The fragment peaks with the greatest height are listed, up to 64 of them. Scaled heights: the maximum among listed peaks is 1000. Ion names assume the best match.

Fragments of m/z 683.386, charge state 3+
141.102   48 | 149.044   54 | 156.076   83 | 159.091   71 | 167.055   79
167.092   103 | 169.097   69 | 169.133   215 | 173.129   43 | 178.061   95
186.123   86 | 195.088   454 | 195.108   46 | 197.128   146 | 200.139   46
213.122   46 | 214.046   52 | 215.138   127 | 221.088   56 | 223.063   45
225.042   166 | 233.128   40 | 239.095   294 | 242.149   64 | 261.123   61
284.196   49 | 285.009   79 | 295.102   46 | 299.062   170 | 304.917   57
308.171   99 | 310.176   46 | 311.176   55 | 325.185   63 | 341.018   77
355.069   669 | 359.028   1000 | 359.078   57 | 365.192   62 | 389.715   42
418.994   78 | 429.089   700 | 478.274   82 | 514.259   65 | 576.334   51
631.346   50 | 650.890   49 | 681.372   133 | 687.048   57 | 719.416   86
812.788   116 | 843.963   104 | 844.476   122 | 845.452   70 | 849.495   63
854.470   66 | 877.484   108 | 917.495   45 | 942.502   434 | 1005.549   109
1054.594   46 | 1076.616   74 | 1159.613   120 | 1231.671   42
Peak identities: [(167.092, "a2"), (195.088, "b2"), (215.138, "y2-H2O"), (308.171, "b3"), (365.192, "b4"), (478.274, "b5"), (514.259, "y5"), (719.416, "b7"), (854.470, "y9"), (1159.613, "y12")]
Candidate sequences:
1. GHIGLIQVAPAHGGLLHGSTL (prob. 0.90)
Theoretical neutral mass: 2047.1327 Da; Matched intensity: 16%; From protein: Uncharacterized protein (HERILL_LOCUS4051, A0A7R8UHD0); Protein positions: 21-41; Species: Hermetia illucens; Observed mass: 2047.136 Da; Order taken from the database: G1-H2, I6-Q7, V8-A9, P10-H12, G13-L16, H17-L21

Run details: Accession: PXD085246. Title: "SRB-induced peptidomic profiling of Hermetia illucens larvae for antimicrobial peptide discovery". The analysed material came from Hermetia illucens. The study looks for antimicrobial peptides that black soldier fly larvae make when challenged with the sulfate-reducing bacterium Desulfovibrio vulgaris. Fifth-instar larvae injected with D. vulgaris were compared with untreated control larvae by peptidomics, and upregulated peptides were screened as antimicrobial candidates. Sample details: material: whole larvae; time: fifth-instar larvae, 24 h after challenge; treatment: untreated control; extract: 8 M urea lysate, ultrafiltration filtrate (peptides). Enzyme field: none; sample not digested. For these measurements the instrument was Q Exactive HF-X and fragmentation was done by HCD.